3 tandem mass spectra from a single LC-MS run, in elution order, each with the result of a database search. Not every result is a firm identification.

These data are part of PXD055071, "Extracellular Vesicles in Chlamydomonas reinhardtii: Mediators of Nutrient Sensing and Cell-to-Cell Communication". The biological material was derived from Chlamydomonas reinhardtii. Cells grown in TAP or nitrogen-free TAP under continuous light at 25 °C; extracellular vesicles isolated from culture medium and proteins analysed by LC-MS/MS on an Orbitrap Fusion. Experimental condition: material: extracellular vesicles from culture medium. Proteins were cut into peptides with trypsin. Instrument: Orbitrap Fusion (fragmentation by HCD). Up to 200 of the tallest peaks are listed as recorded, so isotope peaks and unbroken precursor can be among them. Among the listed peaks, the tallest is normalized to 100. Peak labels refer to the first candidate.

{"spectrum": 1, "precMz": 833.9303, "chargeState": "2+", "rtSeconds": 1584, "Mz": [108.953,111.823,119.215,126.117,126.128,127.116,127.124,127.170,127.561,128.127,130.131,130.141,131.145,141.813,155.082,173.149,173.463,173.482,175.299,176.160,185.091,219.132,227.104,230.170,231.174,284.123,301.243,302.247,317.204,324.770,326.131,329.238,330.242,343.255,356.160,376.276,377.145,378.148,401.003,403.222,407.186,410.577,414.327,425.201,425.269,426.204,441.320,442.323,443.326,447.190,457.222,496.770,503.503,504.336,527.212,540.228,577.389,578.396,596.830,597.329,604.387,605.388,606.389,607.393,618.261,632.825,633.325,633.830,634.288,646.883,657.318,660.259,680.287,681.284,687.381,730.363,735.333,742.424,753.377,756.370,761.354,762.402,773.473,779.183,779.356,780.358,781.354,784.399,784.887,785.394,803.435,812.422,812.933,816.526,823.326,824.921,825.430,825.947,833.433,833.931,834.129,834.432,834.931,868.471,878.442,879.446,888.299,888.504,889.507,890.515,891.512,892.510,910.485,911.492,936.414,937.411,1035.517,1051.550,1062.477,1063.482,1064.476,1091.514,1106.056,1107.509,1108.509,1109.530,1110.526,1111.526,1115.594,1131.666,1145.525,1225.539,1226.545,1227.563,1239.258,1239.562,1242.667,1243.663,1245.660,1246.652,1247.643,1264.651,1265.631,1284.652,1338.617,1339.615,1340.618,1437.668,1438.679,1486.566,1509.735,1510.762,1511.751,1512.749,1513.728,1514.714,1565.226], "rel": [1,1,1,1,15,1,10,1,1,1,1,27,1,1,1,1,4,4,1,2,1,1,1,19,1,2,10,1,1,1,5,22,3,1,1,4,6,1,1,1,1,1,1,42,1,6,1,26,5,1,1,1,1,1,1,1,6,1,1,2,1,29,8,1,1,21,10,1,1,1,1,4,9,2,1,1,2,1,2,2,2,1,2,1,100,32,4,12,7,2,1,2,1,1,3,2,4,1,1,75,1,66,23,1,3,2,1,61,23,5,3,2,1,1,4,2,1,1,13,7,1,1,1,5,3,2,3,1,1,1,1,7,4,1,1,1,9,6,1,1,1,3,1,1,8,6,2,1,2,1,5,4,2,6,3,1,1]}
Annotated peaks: 219.132: y2; 403.222: y4; 540.228: y5; 779.356: y8; 1062.477: y11; 1225.539: y12; 1338.617: y13; 329.238: b1; 442.323: b2; 605.388: b3; 773.473: b5; 888.504: b6; 1264.651: b10; 761.354: y8-H2O; 301.243: a1; 414.327: a2; 577.389: a3; 824.921: p-H2O²⁺; 833.931: p²⁺; 185.091: internal PS; 284.123: internal PAD; 377.145: internal PAAD[Cation:Na]; 447.190: internal YPAD; 230.170: tag ion; 126.117: tag reporter; 126.128: tag reporter; 127.124: tag reporter; 128.127: tag reporter; 130.131: tag reporter; 130.141: tag reporter; 131.145: tag reporter; 231.174: tag ion M+1; 302.247: a1 M+1; 330.242: b1 M+1; 378.148: internal PAAD[Cation:Na] M+1; 443.326: b2 M+1; 578.396: a3 M+1; 606.389: b3 M+1; 607.393: b3 M+2; 780.358: y8 M+1; 834.432: p²⁺ M+1; 834.931: p²⁺ M+2; 889.507: b6 M+1; 890.515: b6 M+2; 891.512: b6 M+3; 1063.482: y11 M+1; 1064.476: y11 M+2; 1226.545: y12 M+1; 1339.615: y13 M+1; 1340.618: y13 M+2
Top hit: [TMT6plex]-VLYPADPAADPSTV and a sodium ion in place of a proton (+21.982 Da), position not fixed by the fragments
Match probability: 0.90
Organism: Chlamydomonas reinhardtii

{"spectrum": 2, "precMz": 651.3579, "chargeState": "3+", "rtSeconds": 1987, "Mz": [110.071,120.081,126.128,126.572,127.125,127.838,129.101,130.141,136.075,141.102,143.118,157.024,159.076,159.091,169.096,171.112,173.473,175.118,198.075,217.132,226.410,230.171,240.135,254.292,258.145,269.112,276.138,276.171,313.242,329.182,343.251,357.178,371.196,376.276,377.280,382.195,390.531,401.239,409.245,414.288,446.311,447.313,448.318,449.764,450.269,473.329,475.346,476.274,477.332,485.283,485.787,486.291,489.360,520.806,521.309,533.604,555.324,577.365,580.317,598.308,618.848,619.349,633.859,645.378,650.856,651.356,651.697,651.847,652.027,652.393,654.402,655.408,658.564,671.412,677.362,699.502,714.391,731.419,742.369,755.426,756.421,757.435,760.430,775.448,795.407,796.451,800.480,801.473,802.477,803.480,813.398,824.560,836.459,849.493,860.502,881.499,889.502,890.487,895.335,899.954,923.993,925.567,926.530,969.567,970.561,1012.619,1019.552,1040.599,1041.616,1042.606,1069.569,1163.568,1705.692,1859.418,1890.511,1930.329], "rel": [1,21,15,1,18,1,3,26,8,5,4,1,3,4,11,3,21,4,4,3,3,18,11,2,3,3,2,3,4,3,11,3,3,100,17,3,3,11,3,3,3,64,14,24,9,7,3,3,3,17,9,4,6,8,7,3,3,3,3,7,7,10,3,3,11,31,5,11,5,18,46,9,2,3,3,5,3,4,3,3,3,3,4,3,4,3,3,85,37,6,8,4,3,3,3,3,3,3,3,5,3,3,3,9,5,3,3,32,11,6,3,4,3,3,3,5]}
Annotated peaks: 376.276: y1; 447.313: y2; 598.308: y3; 813.398: y6; 343.251: b1; 654.402: b4; 801.473: b5; 969.567: b7; 1040.599: b8; 651.356: p³⁺; 141.102: internal PA-CO; 143.118: internal AV-CO; 159.076: internal AS; 169.096: internal PA; 171.112: internal AV; 240.135: internal PAA; 258.145: internal VAS; 329.182: internal AVAS; 120.081: immonium F; 230.171: tag ion; 126.128: tag reporter; 127.125: tag reporter; 130.141: tag reporter; 377.280: y1 M+1; 448.318: y2 M+1; 655.408: b4 M+1; 802.477: b5 M+1; 803.480: b5 M+2
Top hit: [TMT6plex]-LPVDFPAAVASGC[Trioxidation]AK[TMT6plex]
Match probability: 0.90
Elemental formula: C81[13C]8H144N18[15N]2O26S; Organism: Chlamydomonas reinhardtii

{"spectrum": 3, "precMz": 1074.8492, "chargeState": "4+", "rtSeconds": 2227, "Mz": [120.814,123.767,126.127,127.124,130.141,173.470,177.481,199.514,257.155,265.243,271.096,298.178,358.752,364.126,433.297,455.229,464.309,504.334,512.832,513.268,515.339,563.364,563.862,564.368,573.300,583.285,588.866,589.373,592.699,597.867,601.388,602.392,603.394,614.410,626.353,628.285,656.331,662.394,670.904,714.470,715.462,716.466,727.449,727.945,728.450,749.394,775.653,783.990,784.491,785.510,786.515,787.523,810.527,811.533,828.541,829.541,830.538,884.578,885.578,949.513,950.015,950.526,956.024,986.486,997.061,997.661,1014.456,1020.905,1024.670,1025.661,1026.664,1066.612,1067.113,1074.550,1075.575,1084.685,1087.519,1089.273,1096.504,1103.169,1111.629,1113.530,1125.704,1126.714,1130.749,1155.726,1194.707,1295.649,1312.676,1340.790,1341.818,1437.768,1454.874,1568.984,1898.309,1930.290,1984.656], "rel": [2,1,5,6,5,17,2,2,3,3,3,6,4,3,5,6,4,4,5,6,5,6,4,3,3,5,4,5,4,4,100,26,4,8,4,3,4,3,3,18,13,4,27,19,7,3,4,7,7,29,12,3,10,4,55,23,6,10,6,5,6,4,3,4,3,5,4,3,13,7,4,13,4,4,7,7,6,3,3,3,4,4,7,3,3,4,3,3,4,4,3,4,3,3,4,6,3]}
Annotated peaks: 433.297: y2; 504.334: y3; 601.388: y4; 714.470: y5; 785.510: y6; 884.578: y7; 997.661: y8; 1084.685: y9; 1155.726: y10; 949.513: y16²⁺; 515.339: b3; 614.410: b4; 715.462: b5; 828.541: b6; 1024.670: b8; 1125.704: b9; 1340.790: b11; 810.527: b6-H2O; 298.178: internal PVT; 513.268: internal PVTSQ; 583.285: internal PTQQQ; 626.353: internal PVTSQL; 126.127: tag reporter; 127.124: tag reporter; 130.141: tag reporter; 602.392: y4 M+1; 603.394: y4 M+2; 716.466: b5 M+1; 786.515: y6 M+1; 787.523: y6 M+2; 811.533: b6-H2O M+1; 829.541: b6 M+1; 830.538: b6 M+2; 885.578: y7 M+1; 950.015: y16²⁺ M+1; 1126.714: b9 M+1
Top hit: [TMT6plex]-TIAVTLPVTSQLIDSTGTVISAPTQQQC[Carbamidomethyl]ASLVALPAGK[TMT6plex] with an M+1 precursor
Match probability: 0.25
Also possible: [TMT6plex]-TIAVTLPVTSQLIDSTGTVISAPTQQ[Deamidated]QC[Carbamidomethyl]ASLVALPAGK[TMT6plex] (0.20); [TMT6plex]-TIAVTLPVTSQLIDSTGTVISAPTQ[Deamidated]QQC[Carbamidomethyl]ASLVALPAGK[TMT6plex] (0.20); [TMT6plex]-TIAVTLPVTSQLIDSTGTVISAPTQQQ[Deamidated]C[Carbamidomethyl]ASLVALPAGK[TMT6plex] (0.20)
The extra dalton could be deamidation or an isotope peak.